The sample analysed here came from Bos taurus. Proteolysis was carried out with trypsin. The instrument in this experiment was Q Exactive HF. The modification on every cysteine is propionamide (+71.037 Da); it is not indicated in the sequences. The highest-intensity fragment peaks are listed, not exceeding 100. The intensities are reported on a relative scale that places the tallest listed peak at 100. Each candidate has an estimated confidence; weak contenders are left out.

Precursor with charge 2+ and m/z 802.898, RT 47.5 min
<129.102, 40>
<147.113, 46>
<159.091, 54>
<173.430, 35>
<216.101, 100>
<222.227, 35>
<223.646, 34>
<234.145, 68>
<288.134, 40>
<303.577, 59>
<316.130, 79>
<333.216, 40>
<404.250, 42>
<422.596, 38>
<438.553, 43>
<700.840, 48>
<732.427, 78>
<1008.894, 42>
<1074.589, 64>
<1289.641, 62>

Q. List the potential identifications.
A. WESQQDVSQIAVSK
Posterior probability: 99%

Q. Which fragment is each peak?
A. {"316.13": "b_2+", "732.43": "y_7+", "234.15": "y_2+", "1074.59": "y_10+", "159.09": "W immonium", "147.11": "y_1+", "404.25": "y_4+", "129.10": "y_1-H2O+", "288.13": "a_2+", "333.22": "y_3+"}

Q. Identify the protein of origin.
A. Kinesin family member 13B (KIF13B, A0A3Q1NM85), residues 1545 to 1558.